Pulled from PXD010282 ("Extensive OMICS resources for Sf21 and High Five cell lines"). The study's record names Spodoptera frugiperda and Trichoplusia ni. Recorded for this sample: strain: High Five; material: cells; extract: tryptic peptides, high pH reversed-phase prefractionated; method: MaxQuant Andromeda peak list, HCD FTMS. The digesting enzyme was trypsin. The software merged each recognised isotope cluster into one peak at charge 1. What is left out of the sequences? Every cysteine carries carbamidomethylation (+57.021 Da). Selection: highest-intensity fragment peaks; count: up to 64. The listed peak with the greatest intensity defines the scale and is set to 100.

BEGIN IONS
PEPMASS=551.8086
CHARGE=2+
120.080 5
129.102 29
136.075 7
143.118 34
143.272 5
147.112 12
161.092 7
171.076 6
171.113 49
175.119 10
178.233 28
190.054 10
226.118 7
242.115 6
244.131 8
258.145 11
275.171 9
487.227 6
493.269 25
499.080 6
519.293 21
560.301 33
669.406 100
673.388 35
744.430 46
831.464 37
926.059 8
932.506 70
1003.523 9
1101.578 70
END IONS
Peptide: VATSALDAVQK [99%]
Modifications: none
Monoisotopic mass: 1101.6030 Da
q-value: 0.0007
Protein: G2/mitotic-specific cyclin-B3 isoform X1 (LOC113493085, A0A7E5VEH9)
Location: 121-131
Observed mass: 1101.603 Da
Annotated peaks: y9 932.506; b2 171.113; y7 744.430; y8 831.464; y6 673.388; a2 143.118; y5 560.301; y1-H2O 129.102; y10-H2O^2+ 493.269; y1 147.112; y2-NH3 258.145; y10 1003.523; y2 275.171